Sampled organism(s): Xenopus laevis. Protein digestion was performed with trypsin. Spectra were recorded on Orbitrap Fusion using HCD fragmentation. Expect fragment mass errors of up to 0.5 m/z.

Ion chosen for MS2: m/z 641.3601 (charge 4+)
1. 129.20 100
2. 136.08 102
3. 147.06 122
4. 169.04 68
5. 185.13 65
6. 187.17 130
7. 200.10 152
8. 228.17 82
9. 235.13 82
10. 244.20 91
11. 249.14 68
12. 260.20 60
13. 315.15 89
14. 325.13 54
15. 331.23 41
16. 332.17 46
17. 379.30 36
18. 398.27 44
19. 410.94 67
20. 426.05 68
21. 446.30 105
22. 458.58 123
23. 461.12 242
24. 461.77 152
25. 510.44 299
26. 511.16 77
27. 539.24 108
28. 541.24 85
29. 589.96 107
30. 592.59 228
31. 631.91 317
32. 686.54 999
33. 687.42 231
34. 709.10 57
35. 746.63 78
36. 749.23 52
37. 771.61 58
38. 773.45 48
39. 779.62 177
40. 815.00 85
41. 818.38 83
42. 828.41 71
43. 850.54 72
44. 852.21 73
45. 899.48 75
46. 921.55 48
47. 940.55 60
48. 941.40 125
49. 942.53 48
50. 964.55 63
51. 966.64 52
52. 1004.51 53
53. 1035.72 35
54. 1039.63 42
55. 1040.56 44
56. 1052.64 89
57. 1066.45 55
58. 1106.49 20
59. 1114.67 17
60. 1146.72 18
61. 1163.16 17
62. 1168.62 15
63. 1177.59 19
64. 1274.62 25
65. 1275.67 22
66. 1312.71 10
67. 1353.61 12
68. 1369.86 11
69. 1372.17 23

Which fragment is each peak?
| m/z | ion |
|---|---|
| 461.12 | y(4) |
| 315.15 | y(6)(2+) +PA |
| 828.41 | y(8) +KA |
| 941.40 | y(9) +I |
| 1040.56 | y(10) +V |
| 1177.59 | y(11) +H |
| 1274.62 | y(12) +P |
| 686.54 | y(13)(2+) +P |
| 771.61 | y(15)(2+) +GI |
| 815.00 | y(16)(2+) +S |
| 850.54 | y(17)(2+) +A |
| 228.17 | b(2) +NL |
| 325.13 | b(3) +P |
| 1004.51 | b(11)-17 |
| 200.10 | a(2) |
| 942.53 | y(9) isotope |
| 1275.67 | y(12) isotope |

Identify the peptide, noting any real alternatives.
{"NLPPSGTVPASGIPPHVIKAPASQAR": "confident, 99%"}

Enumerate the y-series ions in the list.
y4, y6, y8, y9, y10, y11, y12, y13, y15, y16 and y17.

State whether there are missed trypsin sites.
1, namely after K19.

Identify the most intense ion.
That peak, m/z 686.54, is y(13)(2+): the last 13 residues (PPHVIKAPASQAR), charge 2+.